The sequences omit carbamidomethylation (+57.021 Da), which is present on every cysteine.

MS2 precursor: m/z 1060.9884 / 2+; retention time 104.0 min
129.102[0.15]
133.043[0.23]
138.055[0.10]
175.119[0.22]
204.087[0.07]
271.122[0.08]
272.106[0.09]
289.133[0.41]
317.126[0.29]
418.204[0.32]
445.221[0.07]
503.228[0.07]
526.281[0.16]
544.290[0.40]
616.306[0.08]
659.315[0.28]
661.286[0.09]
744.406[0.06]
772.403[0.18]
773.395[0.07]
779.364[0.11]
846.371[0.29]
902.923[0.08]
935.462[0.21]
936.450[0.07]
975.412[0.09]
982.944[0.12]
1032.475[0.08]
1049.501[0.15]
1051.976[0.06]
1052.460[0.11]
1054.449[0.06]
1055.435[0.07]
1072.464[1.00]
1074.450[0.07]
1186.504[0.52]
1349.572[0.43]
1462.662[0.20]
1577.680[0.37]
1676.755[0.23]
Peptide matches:
1) GVCKVDLYNPEGQQDQDR, confident
Modified residues: only the fixed ones
Elemental formula: C87H137N27O33S
Calculated mass: 2119.9593 Da
Intensity explained: 90%
Bond coverage: 14 of 17
Organism: Homo sapiens
Observed mass: 2119.962 Da
Assigned peaks: {"y1": 175.119, "y3": 418.204, "y5": 661.286, "y7": 846.371, "y8": 975.412, "y9": 1072.464, "y10": 1186.504, "y11": 1349.572, "y12": 1462.662, "y13": 1577.680, "y14": 1676.755, "y15^2": 902.923, "y16^2": 982.944, "y17^2": 1032.475, "b3": 317.126, "b4": 445.221, "b5": 544.290, "b6": 659.315, "b7": 772.403, "b8": 935.462, "b9": 1049.501, "y9-H2O": 1054.449, "y9-NH3": 1055.435, "b5-H2O": 526.281, "a2": 129.102, "a3": 289.133, "a7": 744.406, "precursor-H2O^2": 1051.976, "precursor-NH3^2": 1052.460, "int CKVD": 503.228, "imm. C(cam)": 133.043}

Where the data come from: The biological source of the sample is Homo sapiens. The sample: material: ejaculated spermatozoa. Protease for the digest: trypsin. Fragmentation type: HCD.